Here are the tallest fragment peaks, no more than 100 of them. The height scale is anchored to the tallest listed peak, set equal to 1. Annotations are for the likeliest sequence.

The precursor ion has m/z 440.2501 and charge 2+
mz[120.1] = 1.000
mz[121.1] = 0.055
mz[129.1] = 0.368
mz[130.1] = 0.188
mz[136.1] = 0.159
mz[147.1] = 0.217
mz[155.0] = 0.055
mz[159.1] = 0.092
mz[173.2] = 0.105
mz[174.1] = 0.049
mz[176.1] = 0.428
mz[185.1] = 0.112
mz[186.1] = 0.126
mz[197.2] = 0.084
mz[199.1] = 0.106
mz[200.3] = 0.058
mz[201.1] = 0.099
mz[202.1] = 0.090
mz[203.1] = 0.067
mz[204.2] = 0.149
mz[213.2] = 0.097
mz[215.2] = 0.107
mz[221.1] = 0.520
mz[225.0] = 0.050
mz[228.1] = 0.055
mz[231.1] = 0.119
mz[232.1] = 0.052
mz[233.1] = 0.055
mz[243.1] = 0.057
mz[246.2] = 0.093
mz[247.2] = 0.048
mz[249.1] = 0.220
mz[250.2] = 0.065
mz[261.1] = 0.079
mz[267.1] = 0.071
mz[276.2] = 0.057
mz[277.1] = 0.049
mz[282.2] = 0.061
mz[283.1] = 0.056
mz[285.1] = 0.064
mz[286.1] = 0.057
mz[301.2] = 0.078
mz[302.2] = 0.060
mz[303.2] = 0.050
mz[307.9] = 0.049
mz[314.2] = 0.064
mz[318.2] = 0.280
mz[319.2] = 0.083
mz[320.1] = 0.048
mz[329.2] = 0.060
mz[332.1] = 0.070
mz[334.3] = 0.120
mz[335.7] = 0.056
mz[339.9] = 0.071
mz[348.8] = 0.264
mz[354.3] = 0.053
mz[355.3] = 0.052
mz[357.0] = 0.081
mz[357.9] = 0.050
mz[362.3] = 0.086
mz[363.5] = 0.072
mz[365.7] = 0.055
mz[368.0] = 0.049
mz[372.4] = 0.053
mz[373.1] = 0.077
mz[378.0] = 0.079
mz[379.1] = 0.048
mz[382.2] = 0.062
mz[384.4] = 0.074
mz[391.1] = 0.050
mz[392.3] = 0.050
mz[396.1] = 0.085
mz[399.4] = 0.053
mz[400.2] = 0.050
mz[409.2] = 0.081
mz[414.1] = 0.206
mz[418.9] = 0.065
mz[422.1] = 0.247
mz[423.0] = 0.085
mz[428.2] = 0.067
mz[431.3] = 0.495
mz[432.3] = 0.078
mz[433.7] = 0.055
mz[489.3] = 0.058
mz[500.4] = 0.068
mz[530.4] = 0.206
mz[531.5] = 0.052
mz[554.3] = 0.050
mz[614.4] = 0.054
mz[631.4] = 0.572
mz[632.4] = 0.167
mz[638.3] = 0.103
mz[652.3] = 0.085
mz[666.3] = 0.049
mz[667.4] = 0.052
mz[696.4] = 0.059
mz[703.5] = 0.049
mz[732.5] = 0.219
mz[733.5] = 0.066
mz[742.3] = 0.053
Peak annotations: y1 +K 147.1, y2 +G 204.2, y3 +N 318.2, y5 +VL 530.4, y6 +T 631.4, y7 +T 732.5, b2 +FT 249.1, y1-H2O 129.1, y2-H2O 186.1, y3-NH3 301.2, y6-NH3 614.4, b2-H2O 231.1, a2 221.1, y5 isotope 531.5, y6 isotope 632.4
Assignment: FTTVLNGK, near certain, 99%
Modifications: none | Chemical formula: C40H66N10O12 | Error: -0.6 ppm | Explained intensity: 29% | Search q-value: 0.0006 | Protein's organism: Ruminiclostridium cellulolyticum | Neutral mass: 878.486 Da | Order not shown by the fragments: V4-L5

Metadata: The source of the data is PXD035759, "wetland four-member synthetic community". Recorded for this sample: organism: Ruminiclostridium cellulolyticum + Desulfovibrio vulgaris + Methanospirillum hungatei + Methanosaeta concilii; strain: H10 + Hildenborough + JF-1 + GP6; material: cells (quad-culture cell pellet); medium: modified VM medium with 10 g/L cellulose. Protease: trypsin. Data were collected with HCD fragmentation on LTQ Orbitrap Elite. Expect fragment mass errors of up to 0.5 m/z.